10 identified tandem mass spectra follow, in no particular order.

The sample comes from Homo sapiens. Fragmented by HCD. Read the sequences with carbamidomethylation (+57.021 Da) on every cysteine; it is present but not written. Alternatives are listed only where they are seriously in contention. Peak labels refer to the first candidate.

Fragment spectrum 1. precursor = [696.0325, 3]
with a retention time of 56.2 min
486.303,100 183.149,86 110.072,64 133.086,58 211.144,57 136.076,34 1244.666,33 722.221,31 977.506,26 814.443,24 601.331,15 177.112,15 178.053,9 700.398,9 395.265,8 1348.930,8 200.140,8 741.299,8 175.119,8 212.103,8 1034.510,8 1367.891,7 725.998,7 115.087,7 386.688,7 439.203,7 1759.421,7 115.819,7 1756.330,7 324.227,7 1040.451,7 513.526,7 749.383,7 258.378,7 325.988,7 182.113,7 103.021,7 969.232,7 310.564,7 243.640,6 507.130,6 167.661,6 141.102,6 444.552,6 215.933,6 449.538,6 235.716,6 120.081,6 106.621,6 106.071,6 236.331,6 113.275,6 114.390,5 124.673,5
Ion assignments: 110.07 imm(H), 136.08 imm(Y), 175.12 y1, 183.15 a2, 211.14 b2, 324.23 b3, 395.27 b4, 486.30 y4, 601.33 y5, 700.40 y6, 814.44 y7, 977.51 y8, 1244.67 y11
Call: PLLAYHM[Oxidation]PGLYNVDPTIR [almost certain]
Calculated mass: 2085.0717 Da; Protein: Arginine-glutamic acid dipeptide repeats protein (RERE, Q9P2R6); Residues the ladder does not order: P1-L2, Y5-M7, P8-L10, P15-I17

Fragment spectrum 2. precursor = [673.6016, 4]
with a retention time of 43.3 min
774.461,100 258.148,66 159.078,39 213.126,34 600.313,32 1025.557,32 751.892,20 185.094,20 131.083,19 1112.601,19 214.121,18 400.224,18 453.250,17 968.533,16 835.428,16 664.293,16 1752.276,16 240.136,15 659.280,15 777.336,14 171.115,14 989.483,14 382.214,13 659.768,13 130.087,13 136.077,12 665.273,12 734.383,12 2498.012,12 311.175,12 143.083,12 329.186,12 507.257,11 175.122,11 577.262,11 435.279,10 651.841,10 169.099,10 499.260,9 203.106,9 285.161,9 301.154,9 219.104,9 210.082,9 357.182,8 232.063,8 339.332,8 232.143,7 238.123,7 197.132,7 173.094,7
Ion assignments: 131.08 a2, 143.08 int AA, 159.08 b2, 171.12 int AV, 173.09 int AT, 175.12 y1, 185.09 int TT-H2O, 203.11 int TT, 214.12 int AAA, 240.14 b3-H2O, 258.15 b3, 285.16 int AAAA, 311.18 b4-H2O, 329.19 b4, 382.21 b5-H2O, 400.22 b5, 435.28 y3, 453.25 b6-H2O, 600.31 y11++, 651.84 y27++++, 751.89 y14++, 774.46 y6, 968.53 y8, 1025.56 y9, 1112.60 y10
Call: SAVAAAAATTTATTTTTSSGGHPLEFLR [highly likely]
Calculated mass: 2690.3511 Da; Protein: UV excision repair protein RAD23 homolog B (RAD23B, P54727); Residues the ladder does not order: A6-T14, G21-H22, P23-E25, F26-L27

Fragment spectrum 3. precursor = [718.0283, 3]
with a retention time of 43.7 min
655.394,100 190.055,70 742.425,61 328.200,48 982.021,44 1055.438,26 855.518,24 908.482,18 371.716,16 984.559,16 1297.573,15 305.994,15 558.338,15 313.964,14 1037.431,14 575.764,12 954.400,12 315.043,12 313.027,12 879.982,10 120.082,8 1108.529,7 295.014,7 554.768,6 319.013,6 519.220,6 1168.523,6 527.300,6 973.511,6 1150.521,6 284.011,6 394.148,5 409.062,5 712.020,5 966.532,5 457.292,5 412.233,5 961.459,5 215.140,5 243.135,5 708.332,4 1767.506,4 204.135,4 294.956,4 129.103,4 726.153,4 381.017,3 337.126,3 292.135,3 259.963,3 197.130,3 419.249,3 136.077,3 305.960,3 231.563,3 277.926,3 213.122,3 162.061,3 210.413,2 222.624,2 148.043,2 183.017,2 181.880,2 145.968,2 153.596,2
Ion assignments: 120.08 imm(F), 129.10 y1-H2O, 162.06 a1, 190.06 b1, 197.13 int TI-H2O, 215.14 int TI, 243.14 int IE, 328.20 y6++, 337.13 b2, 371.72 y7++, 394.15 b3, 412.23 int PTGR, 419.25 y8-H2O++, 457.29 y4, 519.22 b9-H2O++, 558.34 y5, 575.76 b10-H2O++, 655.39 y6, 712.02 precursor-H2O+++, 742.43 y7, 855.52 y8, 879.98 y16++, 908.48 y17++, 954.40 b8, 966.53 y9-H2O, 973.51 y18-NH3++, 982.02 y18++, 984.56 y9, 1037.43 b9-H2O, 1055.44 b9, 1150.52 b10-H2O, 1168.52 b10, 1297.57 b11
Call: [Acetyl]-M[Oxidation]FGSSEKETIELSPTGRPK [almost certain]
Calculated mass: 2151.0518 Da; Protein: Lymphoid-specific helicase (HELLS, Q9NRZ9); Residues the ladder does not order: S4-E8, G16-K19

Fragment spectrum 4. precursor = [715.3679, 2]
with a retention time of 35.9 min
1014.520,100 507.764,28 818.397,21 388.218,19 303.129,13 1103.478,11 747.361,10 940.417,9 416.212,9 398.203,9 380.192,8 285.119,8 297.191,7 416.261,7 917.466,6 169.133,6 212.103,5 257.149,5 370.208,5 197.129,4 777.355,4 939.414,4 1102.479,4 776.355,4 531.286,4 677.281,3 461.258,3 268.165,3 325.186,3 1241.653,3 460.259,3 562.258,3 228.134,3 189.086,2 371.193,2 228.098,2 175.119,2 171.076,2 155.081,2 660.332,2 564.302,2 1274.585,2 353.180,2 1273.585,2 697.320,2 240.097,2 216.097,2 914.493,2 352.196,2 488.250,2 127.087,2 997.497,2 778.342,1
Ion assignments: 169.13 int PV-CO, 171.08 b2-H2O, 175.12 y1, 189.09 b2, 197.13 int PV, 216.10 int TGG, 228.10 b3-H2O, 228.13 int GGL, 268.17 int GLP, 285.12 b4-H2O, 303.13 b4, 325.19 int GGLP, 388.22 a5, 398.20 b5-H2O, 416.21 b5, 416.26 y4, 507.76 y10++, 531.29 y5, 564.30 y11++, 660.33 y6, 747.36 y7, 818.40 y8, 917.47 y9, 997.50 y10-NH3, 1014.52 y10, 1241.65 y13
Call: STGGLPVASEDGALR [almost certain]
Calculated mass: 1428.7209 Da; Protein: Solute carrier family 41 member 3 (SLC41A3, Q96GZ6); Residues the ladder does not order: S1-T2, G12-L14

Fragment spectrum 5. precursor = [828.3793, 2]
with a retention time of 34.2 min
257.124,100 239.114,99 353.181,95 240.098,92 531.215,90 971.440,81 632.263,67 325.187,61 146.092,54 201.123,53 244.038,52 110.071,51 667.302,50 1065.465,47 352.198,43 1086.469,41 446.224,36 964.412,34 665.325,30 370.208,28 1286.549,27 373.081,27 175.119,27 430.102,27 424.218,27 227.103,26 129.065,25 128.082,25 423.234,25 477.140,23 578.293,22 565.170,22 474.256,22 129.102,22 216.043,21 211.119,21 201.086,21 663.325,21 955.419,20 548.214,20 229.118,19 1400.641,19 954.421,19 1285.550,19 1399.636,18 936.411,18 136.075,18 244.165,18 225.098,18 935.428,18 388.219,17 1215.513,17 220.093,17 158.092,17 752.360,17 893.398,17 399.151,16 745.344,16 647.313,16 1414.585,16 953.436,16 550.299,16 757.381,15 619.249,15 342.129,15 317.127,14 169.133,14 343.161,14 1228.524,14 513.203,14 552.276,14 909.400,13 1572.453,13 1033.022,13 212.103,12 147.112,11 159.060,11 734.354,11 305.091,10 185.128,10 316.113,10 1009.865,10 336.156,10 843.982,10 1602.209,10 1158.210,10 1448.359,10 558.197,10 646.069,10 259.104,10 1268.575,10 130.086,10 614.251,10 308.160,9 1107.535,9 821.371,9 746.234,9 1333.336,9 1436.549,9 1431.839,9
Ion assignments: 110.07 imm(H), 185.13 int IA, 201.09 int AE, 220.09 y2, 225.10 int HS, 227.10 int PE, 239.11 b2-H2O, 240.10 b2-NH3, 257.12 b2, 316.11 int AED, 342.13 int EDP, 352.20 b3-H2O, 353.18 b3-NH3, 370.21 b3, 423.23 b4-H2O, 424.22 b4-NH3, 513.20 y5-H2O, 531.22 y5, 552.28 b5-H2O, 578.29 int PELTH, 614.25 y6-H2O, 632.26 y6, 665.33 int PELTHS, 667.30 b6-H2O, 745.34 y7, 893.40 b8-H2O, 953.44 y9-H2O, 954.42 y9-NH3, 955.42 y9-NH3 isotope, 971.44 y9, 1086.47 y10, 1107.54 b10-H2O, 1215.51 y11, 1286.55 y12, 1399.64 y13, 1400.64 y13 isotope
Call: QQIAEDPELTHSSSN [almost certain]
Calculated mass: 1654.7435 Da; Protein: Ras-related protein Rab-23 (RAB23, Q9ULC3); Residues the ladder does not order: P7-E8, H11-S13, S14-N15

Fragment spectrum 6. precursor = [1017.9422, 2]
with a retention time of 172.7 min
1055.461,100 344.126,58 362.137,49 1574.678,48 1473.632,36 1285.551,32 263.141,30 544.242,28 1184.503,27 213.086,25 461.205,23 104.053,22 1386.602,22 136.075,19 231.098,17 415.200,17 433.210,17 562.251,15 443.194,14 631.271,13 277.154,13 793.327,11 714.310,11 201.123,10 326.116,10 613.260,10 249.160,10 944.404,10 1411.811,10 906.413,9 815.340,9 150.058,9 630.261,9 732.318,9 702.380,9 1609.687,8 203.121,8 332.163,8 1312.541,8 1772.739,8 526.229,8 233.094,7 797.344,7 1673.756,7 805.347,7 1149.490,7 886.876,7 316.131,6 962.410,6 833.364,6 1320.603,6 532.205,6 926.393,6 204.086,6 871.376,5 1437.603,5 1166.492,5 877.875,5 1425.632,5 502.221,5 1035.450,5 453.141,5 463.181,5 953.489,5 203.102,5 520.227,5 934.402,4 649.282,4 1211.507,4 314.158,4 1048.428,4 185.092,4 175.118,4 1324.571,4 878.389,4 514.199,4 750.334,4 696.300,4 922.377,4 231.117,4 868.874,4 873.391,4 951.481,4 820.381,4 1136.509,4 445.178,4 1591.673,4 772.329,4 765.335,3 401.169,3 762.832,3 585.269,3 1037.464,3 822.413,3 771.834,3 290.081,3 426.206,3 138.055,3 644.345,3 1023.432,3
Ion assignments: 104.05 imm(M), 136.08 imm(Y), 150.06 y1, 185.09 int PS, 201.12 int VT, 203.10 a2, 203.12 int MV-CO, 213.09 b2-H2O, 231.10 b2, 231.12 int MV, 233.09 int TM, 249.16 int YL-CO, 263.14 y2, 277.15 int YL, 290.08 int CE, 332.16 int TMV, 344.13 b3-H2O, 362.14 b3, 426.21 y3, 433.21 a4, 443.19 b4-H2O, 453.14 int CEY, 461.21 b4, 544.24 b5-H2O, 562.25 b5, 630.26 int PSRCE, 631.27 b6-H2O, 649.28 b6, 732.32 b7-H2O, 750.33 b7, 793.33 int PSRCEY, 805.35 b14++, 833.36 b8-H2O, 871.38 y6, 877.88 b15-H2O++, 886.88 b15++, 934.40 b16-H2O++, 962.41 b9-H2O, 1055.46 y8, 1166.49 y9-H2O, 1184.50 y9, 1285.55 y10, 1320.60 b12, 1386.60 y11, 1473.63 y12, 1574.68 y13, 1591.67 b14-H2O, 1609.69 b14, 1673.76 y14, 1772.74 b15
Call: ETMVTSTTEPSRCEYLM [almost certain]
Calculated mass: 2033.8744 Da; Protein: Glucosidase 2 subunit beta (PRKCSH, P14314); Residues the ladder does not order: E1-T2, P10-S11, C13-E14

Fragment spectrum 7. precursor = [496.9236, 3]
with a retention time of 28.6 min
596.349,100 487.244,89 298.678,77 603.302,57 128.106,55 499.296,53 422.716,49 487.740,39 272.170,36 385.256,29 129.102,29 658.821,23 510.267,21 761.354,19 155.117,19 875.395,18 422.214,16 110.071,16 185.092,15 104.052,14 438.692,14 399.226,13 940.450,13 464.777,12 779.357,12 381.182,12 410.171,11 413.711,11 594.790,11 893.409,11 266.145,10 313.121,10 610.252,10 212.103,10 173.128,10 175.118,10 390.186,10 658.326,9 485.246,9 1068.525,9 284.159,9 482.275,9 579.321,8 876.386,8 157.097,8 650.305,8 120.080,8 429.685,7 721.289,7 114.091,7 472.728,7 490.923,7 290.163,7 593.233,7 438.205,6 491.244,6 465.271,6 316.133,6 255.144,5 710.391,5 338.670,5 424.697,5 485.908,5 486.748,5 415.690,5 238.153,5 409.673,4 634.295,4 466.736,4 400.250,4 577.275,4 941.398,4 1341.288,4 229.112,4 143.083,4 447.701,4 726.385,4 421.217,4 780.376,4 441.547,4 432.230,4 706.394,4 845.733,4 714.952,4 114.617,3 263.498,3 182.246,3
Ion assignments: 110.07 imm(H), 128.11 a1, 175.12 y1, 212.10 int NP, 255.14 y2-NH3, 266.15 b2-H2O, 272.17 y2, 284.16 b2, 290.16 y5-NH3++, 298.68 y5++, 381.18 b6-H2O++, 385.26 y3, 390.19 b6++, 421.22 b3, 438.21 b7-H2O++, 438.69 b7-NH3++, 482.28 y4-NH3, 491.24 precursor-NH3+++, 499.30 y4, 579.32 y5-NH3, 594.79 y10-NH3++, 596.35 y5, 603.30 y10++, 658.33 y11-H2O++, 658.82 y11-NH3++, 710.39 y6, 761.35 b6-H2O, 779.36 b6, 875.40 b7-H2O, 876.39 b7-NH3, 893.41 b7, 940.45 y8
Call: [Acetyl]-LQHKDDNPNLPR [almost certain]
Calculated mass: 1487.7481 Da; Protein: Albumin (ALB, P02768); Residues the ladder does not order: L1-Q2

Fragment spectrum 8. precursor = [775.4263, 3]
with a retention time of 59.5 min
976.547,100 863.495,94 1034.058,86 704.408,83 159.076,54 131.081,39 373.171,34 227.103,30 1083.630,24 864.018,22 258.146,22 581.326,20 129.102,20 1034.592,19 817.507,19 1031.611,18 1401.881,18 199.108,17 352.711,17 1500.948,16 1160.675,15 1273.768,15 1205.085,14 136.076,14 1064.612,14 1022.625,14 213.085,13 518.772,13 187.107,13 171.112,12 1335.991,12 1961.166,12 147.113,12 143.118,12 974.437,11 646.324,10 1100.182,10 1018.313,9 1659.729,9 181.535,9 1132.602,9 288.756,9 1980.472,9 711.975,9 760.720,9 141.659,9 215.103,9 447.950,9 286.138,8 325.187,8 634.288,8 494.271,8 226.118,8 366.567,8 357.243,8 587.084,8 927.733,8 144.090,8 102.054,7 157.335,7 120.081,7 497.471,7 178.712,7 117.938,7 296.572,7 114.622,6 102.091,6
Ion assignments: 102.05 imm(E), 120.08 imm(F), 131.08 a2, 143.12 int AV-CO, 159.08 b2, 171.11 int AV, 187.11 int VD-CO, 199.11 int PE-CO, 213.09 int DP, 215.10 int VD, 226.12 int PQ, 227.10 int PE, 258.15 b3, 286.14 int AVD, 325.19 int PQV, 352.71 y6++, 373.17 b4, 494.27 y4, 704.41 y6, 863.50 y15++, 976.55 y17++, 1034.06 y18++
Call: SAVDPEPQVKLEDVLPLAFTR [highly likely]
Calculated mass: 2323.2424 Da; Protein: Heterochromatin protein 1-binding protein 3 (HP1BP3, Q5SSJ5); Residues the ladder does not order: S1-A2, P5-E6, P7-L15, P16-L17, A18-R21

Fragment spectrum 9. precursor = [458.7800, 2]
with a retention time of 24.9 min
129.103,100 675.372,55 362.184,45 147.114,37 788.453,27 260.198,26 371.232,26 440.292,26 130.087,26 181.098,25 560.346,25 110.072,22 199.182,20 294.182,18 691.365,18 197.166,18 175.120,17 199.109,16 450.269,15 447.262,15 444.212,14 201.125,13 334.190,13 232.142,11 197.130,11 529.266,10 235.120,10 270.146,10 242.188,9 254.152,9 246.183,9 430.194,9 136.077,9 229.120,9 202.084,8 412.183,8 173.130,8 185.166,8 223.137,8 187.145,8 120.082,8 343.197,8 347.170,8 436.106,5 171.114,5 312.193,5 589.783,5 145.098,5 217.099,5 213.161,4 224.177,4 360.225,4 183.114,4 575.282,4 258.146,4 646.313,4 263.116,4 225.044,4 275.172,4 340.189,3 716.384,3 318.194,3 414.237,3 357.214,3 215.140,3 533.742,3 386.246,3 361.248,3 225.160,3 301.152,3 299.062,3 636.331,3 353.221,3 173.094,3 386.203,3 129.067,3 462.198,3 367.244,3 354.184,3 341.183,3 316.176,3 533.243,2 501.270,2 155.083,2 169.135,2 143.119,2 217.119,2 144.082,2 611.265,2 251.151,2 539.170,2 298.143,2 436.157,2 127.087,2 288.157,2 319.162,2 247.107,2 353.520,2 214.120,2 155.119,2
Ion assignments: 129.10 y1-H2O, 130.09 y1-NH3, 147.11 y1, 224.18 b2-H2O, 225.16 b2-NH3, 242.19 b2, 246.18 y2, 301.15 int SNV, 340.19 b3-NH3, 343.20 y3-NH3, 357.21 b3, 360.23 y3, 414.24 int ISNV, 430.19 int DISN, 447.26 y4, 450.27 precursor-NH3++, 560.35 y5, 675.37 y6, 788.45 y7
Call: KIDISNVK [almost certain]
Calculated mass: 915.5389 Da; Protein: Large ribosomal subunit protein eL6 (RPL6, Q02878); Residues the ladder does not order: none

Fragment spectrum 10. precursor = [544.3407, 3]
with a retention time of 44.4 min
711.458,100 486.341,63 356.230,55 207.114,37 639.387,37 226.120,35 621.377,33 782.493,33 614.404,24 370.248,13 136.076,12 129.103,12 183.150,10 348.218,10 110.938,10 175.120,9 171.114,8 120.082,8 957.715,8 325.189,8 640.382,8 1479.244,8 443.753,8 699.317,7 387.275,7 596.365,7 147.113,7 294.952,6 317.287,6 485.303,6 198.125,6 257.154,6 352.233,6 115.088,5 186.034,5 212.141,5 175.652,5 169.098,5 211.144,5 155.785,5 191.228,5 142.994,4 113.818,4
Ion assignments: 169.10 int PA, 175.12 y1, 183.15 int PI-CO, 198.13 int QP-CO, 211.14 int PI, 226.12 int QP, 325.19 int PQV, 352.23 b3-H2O, 356.23 y6++, 370.25 b3, 387.28 y3, 486.34 y4, 614.40 y5, 621.38 b6-H2O, 639.39 b6, 711.46 y6, 782.49 y7
Call: KLQPATPIAPQVVIR [almost certain]
Calculated mass: 1629.9930 Da; Protein: Alpha-protein kinase 1 (ALPK1, Q96QP1); Residues the ladder does not order: K1-Q3, P4-T6, P7-I8, V13-I14